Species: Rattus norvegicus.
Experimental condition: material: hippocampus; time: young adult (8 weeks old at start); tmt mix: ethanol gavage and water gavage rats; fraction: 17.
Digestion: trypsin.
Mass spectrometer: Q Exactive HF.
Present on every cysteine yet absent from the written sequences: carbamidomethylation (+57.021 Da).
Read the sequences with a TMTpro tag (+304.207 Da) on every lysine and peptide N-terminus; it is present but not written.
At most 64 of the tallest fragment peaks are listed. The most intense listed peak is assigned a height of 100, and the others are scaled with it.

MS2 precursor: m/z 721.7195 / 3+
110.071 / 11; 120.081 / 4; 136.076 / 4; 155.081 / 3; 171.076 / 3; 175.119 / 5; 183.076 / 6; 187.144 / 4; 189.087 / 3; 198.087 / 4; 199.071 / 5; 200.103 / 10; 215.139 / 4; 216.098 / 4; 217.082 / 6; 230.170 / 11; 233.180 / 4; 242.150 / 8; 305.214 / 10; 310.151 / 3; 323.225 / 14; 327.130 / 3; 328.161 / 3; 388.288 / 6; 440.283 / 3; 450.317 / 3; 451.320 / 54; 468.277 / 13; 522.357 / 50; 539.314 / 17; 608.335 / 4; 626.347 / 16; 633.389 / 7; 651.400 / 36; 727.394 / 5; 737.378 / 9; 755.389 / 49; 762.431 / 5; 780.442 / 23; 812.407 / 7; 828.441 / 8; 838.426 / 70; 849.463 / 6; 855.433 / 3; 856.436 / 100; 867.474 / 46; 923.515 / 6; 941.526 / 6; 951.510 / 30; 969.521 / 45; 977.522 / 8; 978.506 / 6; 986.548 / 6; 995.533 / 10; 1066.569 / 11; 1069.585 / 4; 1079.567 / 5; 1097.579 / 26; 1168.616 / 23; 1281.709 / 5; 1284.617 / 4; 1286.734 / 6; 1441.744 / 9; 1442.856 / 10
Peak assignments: [(451.320, "y1 +K"), (522.357, "y2 +A"), (651.400, "y3 +E"), (780.442, "y4 +E"), (867.474, "y5 +S"), (995.533, "y6 +Q"), (1066.569, "y7 +A"), (468.277, "b1 +Y"), (539.314, "b2 +A"), (626.347, "b3 +S"), (755.389, "b4 +E"), (856.436, "b5 +T"), (969.521, "b6 +L"), (1097.579, "b7 +Q"), (1168.616, "b8 +A"), (633.389, "y3-H2O"), (762.431, "y4-H2O"), (849.463, "y5-H2O"), (977.522, "y6-H2O"), (978.506, "y6-NH3"), (608.335, "b3-H2O"), (737.378, "b4-H2O"), (838.426, "b5-H2O"), (951.510, "b6-H2O"), (1079.567, "b7-H2O"), (440.283, "a1"), (727.394, "a4"), (828.441, "a5"), (941.526, "a6"), (1069.585, "a7"), (187.144, "internal-TL-CO"), (189.087, "internal-SE-CO"), (198.087, "internal-QS-H2O"), (199.071, "internal-SE-H2O"), (200.103, "internal-QA"), (215.139, "internal-TL"), (216.098, "internal-QS"), (217.082, "internal-SE"), (242.150, "internal-LQ"), (328.161, "internal-QAQ"), (136.076, "Y immonium"), (305.214, "intact tag")]
Putative IDs:
* YASETLQAQSEEAK | confident
Modifications: only the fixed ones | Elemental formula: C81[13C]14H153N19[15N]4O33 | Theoretical neutral mass: 2162.1352 Da | Error: +0.7 ppm | Bond coverage: 13 of 13 | From protein: Pre-mRNA-splicing factor ISY1 homolog (Isy1, Q6AYB3) | Residues: 266-279 | Protein's organism: Rattus norvegicus | Neutral mass: 2162.137 Da | Residues the ladder does not order: none